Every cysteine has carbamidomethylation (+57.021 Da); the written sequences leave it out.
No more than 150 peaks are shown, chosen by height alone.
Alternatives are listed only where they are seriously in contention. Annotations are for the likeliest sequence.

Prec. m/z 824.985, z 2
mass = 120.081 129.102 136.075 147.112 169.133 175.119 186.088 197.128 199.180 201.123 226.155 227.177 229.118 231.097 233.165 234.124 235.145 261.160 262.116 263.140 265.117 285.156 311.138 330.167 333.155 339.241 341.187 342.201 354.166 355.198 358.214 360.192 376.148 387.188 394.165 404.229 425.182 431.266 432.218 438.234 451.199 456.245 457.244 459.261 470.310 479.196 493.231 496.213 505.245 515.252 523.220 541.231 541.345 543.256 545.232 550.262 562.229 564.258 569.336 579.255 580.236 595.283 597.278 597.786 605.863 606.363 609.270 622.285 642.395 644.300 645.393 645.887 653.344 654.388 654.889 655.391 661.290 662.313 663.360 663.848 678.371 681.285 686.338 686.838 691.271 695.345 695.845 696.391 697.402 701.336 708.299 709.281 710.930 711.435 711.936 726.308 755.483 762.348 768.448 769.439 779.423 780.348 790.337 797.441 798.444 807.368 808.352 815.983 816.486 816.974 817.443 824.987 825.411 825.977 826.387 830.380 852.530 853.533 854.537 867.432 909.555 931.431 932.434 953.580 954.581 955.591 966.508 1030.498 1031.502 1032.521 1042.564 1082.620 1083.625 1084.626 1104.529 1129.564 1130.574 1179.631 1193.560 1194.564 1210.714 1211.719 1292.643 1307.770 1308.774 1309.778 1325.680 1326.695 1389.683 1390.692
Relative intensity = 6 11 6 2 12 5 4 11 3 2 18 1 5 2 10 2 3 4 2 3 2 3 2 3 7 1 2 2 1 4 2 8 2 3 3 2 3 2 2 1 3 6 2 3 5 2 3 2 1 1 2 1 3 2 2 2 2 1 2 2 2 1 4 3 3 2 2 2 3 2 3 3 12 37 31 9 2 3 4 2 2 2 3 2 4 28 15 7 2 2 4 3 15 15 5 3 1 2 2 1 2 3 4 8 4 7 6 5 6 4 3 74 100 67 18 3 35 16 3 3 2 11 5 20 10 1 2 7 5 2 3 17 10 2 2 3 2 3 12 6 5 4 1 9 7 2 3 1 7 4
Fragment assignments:
824.987: precursor++
654.388: y12++
852.530: y8
654.889: y12++ iso1
953.580: y9
1082.620: y10
853.533: y8 iso1
710.930: y13++
711.435: y13++ iso1
954.581: y9 iso1
1083.625: y10 iso1
655.391: y12++ iso2
1307.770: y12
797.441: b7
1308.774: y12 iso1
696.391: b6
456.245: PKET internal
816.486: precursor-H2O++ iso1
175.119: y1
229.118: b2
1210.714: y11
815.983: precursor-H2O++
470.310: y4
711.936: y13++ iso2
1211.719: y11 iso1
355.198: PKE internal
798.444: b7 iso1
605.863: y11++
642.395: y6
854.537: y8 iso2
541.345: y5
606.363: y11++ iso1
1084.626: y10 iso2
342.201: b3
1309.778: y12 iso2
779.423: b7-H2O
201.123: a2
768.448: y14++
457.244: PKET internal iso1
955.591: y9 iso2
755.483: y7
339.241: LPK internal
Rank 1: LDLPKETPITAPVVR (almost certain, 99%)
PTMs: none; Chemical formula: C75H129N19O22; Cleavages seen: 12 of 14; Measured neutral mass: 1647.955 Da; Order not shown by the fragments: P12-V14
Probable co-eluting peptide: FIPVYVTENM[Oxidation]VGHK (2+, m/z 825.42): y1 147.112, b2 261.160, b3 358.214, y6 701.336, y7 830.380, y8 931.431, y9 1030.498, y10 1193.560, y12 1389.683

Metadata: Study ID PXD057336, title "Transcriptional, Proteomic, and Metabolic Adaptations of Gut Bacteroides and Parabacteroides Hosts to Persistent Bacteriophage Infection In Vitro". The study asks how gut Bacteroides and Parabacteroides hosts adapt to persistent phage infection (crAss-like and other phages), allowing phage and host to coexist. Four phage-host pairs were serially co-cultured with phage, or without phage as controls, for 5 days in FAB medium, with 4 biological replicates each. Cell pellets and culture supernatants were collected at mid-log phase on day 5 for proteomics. Protease for the digest: trypsin. Fragment spectra were generated by HCD and measured on Orbitrap Exploris 480.